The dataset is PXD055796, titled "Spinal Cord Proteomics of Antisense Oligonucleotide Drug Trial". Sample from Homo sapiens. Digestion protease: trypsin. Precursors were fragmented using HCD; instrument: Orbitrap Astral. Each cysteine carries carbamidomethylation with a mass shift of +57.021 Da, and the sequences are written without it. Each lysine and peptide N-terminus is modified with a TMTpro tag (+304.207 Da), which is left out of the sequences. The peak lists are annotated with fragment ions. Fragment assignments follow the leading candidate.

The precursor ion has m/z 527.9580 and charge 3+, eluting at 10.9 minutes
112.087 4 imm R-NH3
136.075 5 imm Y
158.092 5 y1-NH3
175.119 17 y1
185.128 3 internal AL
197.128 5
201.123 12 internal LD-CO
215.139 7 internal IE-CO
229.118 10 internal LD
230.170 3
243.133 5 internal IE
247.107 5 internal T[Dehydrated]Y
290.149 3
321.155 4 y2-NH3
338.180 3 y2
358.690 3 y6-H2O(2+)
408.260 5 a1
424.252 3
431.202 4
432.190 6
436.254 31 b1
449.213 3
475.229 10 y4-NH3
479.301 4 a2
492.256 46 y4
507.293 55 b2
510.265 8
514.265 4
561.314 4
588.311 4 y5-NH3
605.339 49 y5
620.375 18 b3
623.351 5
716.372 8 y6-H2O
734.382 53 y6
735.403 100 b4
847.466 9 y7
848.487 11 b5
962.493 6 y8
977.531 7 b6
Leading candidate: MALDIEIAT[Dehydrated]YR
Estimated probability: 90%
Other possibilities: none in contention
Calculated mass: 1580.8557 Da; Explained intensity: 91%; Cleavages seen: 9 of 10; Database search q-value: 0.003; Precursor neutral mass: 1580.852 Da; Order taken from the database: A8-T9